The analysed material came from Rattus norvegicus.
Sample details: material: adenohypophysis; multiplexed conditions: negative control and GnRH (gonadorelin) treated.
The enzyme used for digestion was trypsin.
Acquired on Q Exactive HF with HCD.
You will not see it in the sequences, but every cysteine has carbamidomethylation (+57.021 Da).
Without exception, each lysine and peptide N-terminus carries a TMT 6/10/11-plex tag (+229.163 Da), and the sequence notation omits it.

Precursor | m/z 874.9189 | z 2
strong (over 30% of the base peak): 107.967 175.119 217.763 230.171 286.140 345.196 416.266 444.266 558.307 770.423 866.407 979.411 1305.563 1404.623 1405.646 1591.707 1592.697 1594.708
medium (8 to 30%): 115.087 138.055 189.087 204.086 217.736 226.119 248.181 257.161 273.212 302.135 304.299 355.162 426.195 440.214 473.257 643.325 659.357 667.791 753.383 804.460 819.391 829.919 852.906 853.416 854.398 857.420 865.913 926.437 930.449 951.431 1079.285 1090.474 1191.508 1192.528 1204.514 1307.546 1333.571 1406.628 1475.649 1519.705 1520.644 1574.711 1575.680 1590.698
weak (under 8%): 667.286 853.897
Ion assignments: 175.119 y1 +R, 416.266 y4 +AAV, 770.423 y7 +PQE, 930.449 y8 +C, 1090.474 y9 +C, 1191.508 y10 +T, 1305.563 y11 +N, 345.196 b1 +D, 444.266 b2 +V, 558.307 b3 +N, 659.357 b4 +T, 819.391 b5 +C, 979.411 b6 +C, 1204.514 b8 +PQ, 1333.571 b9 +E, 1404.623 b10 +A, 1475.649 b11 +A, 1574.711 b12 +V, 257.161 y2-17, 753.383 y7-17, 865.913 parent-18^2, 866.407 parent-17^2, 226.119 int PQ, 355.162 int PQE, 426.195 int PQEA, 230.171 intact tag
Interpretation: DVNTCCPQEAAVR
Conf.: 0.99
Other possibilities: nothing close
Modified residues: only the fixed ones; Formula: C67[13C]4H118N21[15N]O25S2; Calculated mass: 1747.8184 Da; Mass error: +2.7 ppm; Intensity explained: 56%; Backbone bonds with an ion: 11 of 12; Order not shown by the fragments: P7-Q8